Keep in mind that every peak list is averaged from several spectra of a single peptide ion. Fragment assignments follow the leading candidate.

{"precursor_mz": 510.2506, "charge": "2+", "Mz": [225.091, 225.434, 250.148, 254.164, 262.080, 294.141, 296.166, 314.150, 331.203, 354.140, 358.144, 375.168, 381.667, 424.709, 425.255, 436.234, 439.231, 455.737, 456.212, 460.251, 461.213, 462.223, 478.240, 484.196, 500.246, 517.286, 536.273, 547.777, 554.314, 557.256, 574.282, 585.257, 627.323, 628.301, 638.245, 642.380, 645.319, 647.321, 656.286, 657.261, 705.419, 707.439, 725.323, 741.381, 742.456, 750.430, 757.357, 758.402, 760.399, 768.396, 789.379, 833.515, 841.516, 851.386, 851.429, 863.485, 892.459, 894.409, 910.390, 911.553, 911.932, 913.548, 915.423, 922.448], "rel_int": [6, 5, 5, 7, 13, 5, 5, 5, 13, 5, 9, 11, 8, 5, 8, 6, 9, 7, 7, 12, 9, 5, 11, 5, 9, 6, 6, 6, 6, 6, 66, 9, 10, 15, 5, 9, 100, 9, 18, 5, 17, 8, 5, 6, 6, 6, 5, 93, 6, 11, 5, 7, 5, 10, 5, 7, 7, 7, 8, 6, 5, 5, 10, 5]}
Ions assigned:
* 331.203 = y3
* 460.251 = y4
* 574.282 = y5
* 645.319 = y6
* 758.402 = y7
* 262.080 = b2
* 375.168 = b3
* 557.256 = y5-NH3
* 628.301 = y6-NH3
* 741.381 = y7-NH3
* 358.144 = b3-NH3
* 478.240 = precursor-CH4SO^2
Candidates, best first:
* NM[Oxidation]LANEGVR, 0.99
Modifications: oxidation on M2
Monoisotopic mass: 1018.4866 Da
Explained intensity: 49%

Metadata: Taxonomy: Zea mays. Peptide fragmentation: CID.